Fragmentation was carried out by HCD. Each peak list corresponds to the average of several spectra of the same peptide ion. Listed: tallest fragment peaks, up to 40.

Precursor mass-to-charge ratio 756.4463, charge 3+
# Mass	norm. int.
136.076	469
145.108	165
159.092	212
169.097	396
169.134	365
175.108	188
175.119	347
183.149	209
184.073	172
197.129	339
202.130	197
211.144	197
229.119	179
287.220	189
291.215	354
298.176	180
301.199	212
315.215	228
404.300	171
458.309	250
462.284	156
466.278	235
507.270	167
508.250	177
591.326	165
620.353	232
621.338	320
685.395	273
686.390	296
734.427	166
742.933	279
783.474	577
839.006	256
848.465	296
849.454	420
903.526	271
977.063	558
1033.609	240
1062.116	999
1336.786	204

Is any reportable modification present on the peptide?
Yes, this peptide carries an iTRAQ 4-plex tag on the N-terminus.

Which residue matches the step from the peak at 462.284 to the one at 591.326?
Gap: 129.042 | Match: glutamate (E) | Residue mass: 129.043

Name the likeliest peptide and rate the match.
1) (itraq4)-GIFEALRPLETLPVEGLIR (prob. 99%)

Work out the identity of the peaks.
175.119 y1 +R, 458.309 y4 +GLI, 783.474 y7 +PVE, 1336.786 y12, 839.006 y15^2+ +ALR, 903.526 y16^2+ +E, 977.063 y17^2+ +F, 1033.609 y18^2+ +I, 202.130 b1 +(itraq4)-G, 315.215 b2 +I, 462.284 b3 +F, 591.326 b4 +E, 466.278 b7^2+ +ALR, 686.390 b11^2+, 742.933 b12^2+ +L, 287.220 a2, 169.134 internal PV-CO, 183.149 internal PL-CO, 197.129 internal PV, 211.144 internal PL, 229.119 internal VE, 145.108 cleaved tag

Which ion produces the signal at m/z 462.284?
m/z 462.284, ion b3, the first 3 residues (GIF), charge 1+.

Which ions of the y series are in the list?
y1, y4, y7, y12, y15, y16, y17 and y18.

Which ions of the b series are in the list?
b1, b2, b3, b4, b7, b11 and b12.